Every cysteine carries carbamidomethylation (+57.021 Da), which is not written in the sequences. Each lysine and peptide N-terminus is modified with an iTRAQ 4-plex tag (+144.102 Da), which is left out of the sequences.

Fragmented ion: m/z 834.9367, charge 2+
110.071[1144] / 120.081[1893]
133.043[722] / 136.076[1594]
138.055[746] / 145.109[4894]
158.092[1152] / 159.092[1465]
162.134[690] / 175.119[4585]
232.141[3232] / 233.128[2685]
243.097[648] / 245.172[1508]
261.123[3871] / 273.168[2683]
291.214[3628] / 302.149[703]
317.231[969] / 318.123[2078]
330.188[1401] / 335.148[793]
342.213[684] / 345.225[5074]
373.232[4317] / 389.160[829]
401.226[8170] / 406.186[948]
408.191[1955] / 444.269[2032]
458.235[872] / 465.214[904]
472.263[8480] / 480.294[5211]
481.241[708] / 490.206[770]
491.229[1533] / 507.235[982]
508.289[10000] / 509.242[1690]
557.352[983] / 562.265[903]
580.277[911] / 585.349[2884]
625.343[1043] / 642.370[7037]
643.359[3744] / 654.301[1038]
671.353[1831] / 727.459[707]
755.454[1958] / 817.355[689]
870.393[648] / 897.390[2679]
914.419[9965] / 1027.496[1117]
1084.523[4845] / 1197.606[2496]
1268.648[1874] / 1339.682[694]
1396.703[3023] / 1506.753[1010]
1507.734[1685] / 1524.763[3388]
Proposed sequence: QGAALGIPYFTACR
Match confidence: 0.99
Modified residues: only the fixed ones; Formula: C72[13C]3H117N20[15N]O20S; Theoretical neutral mass: 1667.8575 Da; Explained intensity: 66%; Cleavages seen: 12 of 13; Protein's organism: Mus musculus; Observed mass: 1667.859 Da; Residues the ladder does not order: P8-Y9
Ions assigned: 914.419 y7; 472.263 b4; 401.226 b3; 642.370 b6; 145.109 intact tag; 1084.523 y9; 175.119 y1; 373.232 a3; 261.123 internal-PY; 1396.703 y13; 585.349 b5; 233.128 internal-PY-CO; 273.168 b1; 897.390 y7-NH3; 1197.606 y10; 318.123 y2-NH3; 444.269 a4; 755.454 b7; 408.191 internal-PYF; 120.081 imm F; 1268.648 y11; 509.242 internal-PYFT; 136.076 imm Y; 245.172 a1; 330.188 b2; 158.092 y1-NH3; 1027.496 y8; 625.343 b6-NH3; 654.301 y5; 557.352 a5; 507.235 y4; 406.186 y3; 580.277 internal-PYFTA; 389.160 y3-NH3; 335.148 y2; 490.206 y4-NH3; 133.043 imm C(cam); 727.459 a7; 1339.682 y12

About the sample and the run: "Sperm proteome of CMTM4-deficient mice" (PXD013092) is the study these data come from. Taxonomy: Mus musculus. Recorded for this sample: material: sperm; itraq mix: Cmtm4 knockout and wild type. Protease used: trypsin. Analysis was carried out on Q Exactive.